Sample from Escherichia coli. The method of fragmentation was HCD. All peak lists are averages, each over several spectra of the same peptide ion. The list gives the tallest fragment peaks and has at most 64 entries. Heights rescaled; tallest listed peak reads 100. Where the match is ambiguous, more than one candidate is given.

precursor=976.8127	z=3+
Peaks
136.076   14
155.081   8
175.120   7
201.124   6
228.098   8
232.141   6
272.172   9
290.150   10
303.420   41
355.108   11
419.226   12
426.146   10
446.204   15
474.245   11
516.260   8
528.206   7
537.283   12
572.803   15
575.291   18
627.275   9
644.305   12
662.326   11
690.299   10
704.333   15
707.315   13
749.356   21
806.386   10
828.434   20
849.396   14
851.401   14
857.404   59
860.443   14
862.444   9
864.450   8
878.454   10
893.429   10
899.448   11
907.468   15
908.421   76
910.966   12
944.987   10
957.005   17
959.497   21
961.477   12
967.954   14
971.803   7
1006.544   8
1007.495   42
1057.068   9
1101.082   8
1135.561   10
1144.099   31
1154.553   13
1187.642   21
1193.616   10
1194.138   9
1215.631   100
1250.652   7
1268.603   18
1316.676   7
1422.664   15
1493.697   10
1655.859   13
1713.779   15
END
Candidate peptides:
1. ISISRTSDVNAAPGYQNFVGFETGANGR | firm, 99%
Modified residues: none | Theoretical neutral mass: 2927.4162 Da | Bonds covered: 15 of 27 | Organism: Escherichia coli
Fragment annotation:
136.076 Y immonium
155.081 PG internal
175.120 y1
201.124 b2
232.141 y2
446.204 y9-NH3++
474.245 y5
537.283 b10++
572.803 b11++
575.291 y6
704.333 y7
707.315 PGYQNF internal
851.401 y8
857.404 y16++
860.443 b8
908.421 y9
961.477 b18++
1007.495 y10
1154.553 y11
1187.642 a12
1215.631 b12
1268.603 y12
1713.779 y16